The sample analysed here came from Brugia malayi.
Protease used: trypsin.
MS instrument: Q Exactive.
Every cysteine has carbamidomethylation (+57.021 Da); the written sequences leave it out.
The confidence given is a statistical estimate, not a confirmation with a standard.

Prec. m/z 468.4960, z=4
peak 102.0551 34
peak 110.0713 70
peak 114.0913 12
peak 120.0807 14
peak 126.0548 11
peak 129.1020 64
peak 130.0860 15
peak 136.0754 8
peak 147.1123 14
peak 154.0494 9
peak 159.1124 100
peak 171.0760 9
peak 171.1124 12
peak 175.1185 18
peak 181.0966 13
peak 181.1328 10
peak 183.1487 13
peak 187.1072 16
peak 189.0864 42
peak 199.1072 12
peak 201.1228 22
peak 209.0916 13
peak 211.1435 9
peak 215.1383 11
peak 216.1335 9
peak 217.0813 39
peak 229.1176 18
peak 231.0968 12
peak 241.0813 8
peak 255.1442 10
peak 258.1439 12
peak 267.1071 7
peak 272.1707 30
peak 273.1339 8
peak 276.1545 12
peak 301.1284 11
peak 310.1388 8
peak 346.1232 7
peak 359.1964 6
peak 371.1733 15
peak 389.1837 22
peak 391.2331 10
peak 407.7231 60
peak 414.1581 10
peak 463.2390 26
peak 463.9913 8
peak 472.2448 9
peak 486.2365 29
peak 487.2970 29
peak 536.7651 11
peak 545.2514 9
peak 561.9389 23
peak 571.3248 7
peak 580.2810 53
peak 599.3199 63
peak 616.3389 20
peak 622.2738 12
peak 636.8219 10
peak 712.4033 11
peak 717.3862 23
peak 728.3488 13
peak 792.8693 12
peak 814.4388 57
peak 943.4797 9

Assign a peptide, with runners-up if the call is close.
  KMEPLLSEEPTESKPR | firm

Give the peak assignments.
102.0551 immonium E, 171.1124 PT-CO internal, 175.1185 y1, 181.0966 PT-H2O internal, 183.1487 PL-CO internal, 189.0864 SE-CO internal, 199.1072 PT internal, 201.1228 LS internal, 211.1435 PL internal, 216.1335 SK internal, 217.0813 SE internal, 231.0968 TE internal, 255.1442 y2-NH3, 272.1707 y2, 346.1232 SEE internal, 359.1964 y6++, 371.1733 b3-H2O, 389.1837 b3, 407.7231 y7++, 463.2390 y8-H2O++, 463.9913 p-H2O++++, 472.2448 y8++, 486.2365 b4, 487.2970 y4, 536.7651 y9++, 571.3248 a5, 580.2810 y10++, 599.3199 b5, 616.3389 y5, 636.8219 y11++, 712.4033 b6, 717.3862 y6, 814.4388 y7, 943.4797 y8